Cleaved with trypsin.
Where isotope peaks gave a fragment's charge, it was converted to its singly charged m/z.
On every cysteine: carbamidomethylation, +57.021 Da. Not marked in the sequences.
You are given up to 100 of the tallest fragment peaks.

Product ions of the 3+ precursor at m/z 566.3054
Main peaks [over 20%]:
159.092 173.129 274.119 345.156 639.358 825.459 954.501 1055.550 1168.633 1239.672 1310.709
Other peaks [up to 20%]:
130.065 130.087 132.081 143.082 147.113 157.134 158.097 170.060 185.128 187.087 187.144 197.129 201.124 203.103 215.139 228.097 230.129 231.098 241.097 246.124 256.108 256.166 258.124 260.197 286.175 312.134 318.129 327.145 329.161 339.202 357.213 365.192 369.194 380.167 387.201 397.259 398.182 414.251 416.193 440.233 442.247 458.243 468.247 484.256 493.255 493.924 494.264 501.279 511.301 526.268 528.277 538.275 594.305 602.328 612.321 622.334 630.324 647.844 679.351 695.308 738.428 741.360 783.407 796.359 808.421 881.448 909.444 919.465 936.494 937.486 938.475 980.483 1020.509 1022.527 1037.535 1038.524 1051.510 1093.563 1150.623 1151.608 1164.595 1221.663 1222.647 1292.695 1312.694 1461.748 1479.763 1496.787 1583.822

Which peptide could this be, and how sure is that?
ISWAALTESVQNHIK
Confidence in the match: 99%
Not ruled out: -

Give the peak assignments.
130.09 -> y1-NH3; 143.08 -> AA internal; 147.11 -> y1; 157.13 -> AL-CO internal; 159.09 -> W immonium; 173.13 -> a2; 185.13 -> AL internal; 187.14 -> LT-CO internal; 197.13 -> LT-H2O internal; 201.12 -> b2; 203.10 -> TE-CO internal; 215.14 -> LT internal; 230.13 -> WA-CO internal; 231.10 -> TE internal; 246.12 -> SW-CO internal; 256.11 -> SW-H2O internal; 256.17 -> AAL internal; 258.12 -> WA internal; 260.20 -> y2; 274.12 -> SW internal; 286.18 -> ALT internal; 318.13 -> TES internal; 327.15 -> SWA-H2O internal; 329.16 -> WAA internal; 345.16 -> SWA internal; 357.21 -> AALT internal; 365.19 -> NHI internal; 369.19 -> b3-H2O; 380.17 -> QNH internal; 387.20 -> b3; 397.26 -> y3; 416.19 -> SWAA internal; 440.23 -> b4-H2O; 442.25 -> WAAL internal; 458.24 -> b4; 493.26 -> QNHI internal; 511.30 -> y4; 528.28 -> y9++; 622.33 -> y5-NH3; 639.36 -> y5; 738.43 -> y6; 783.41 -> y14-H2O++; 825.46 -> y7; 936.49 -> y8-H2O; 954.50 -> y8; 1037.54 -> y9-H2O; 1038.52 -> y9-NH3; 1055.55 -> y9; 1150.62 -> y10-H2O; 1151.61 -> y10-NH3; 1168.63 -> y10; 1221.66 -> y11-H2O; 1222.65 -> y11-NH3; 1239.67 -> y11; 1292.70 -> y12-H2O; 1310.71 -> y12; 1479.76 -> y13-NH3; 1496.79 -> y13; 1583.82 -> y14

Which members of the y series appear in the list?
y1, y2, y3, y4, y5, y6, y7, y8, y9, y10, y11, y12, y13 and y14.

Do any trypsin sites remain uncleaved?
There are none.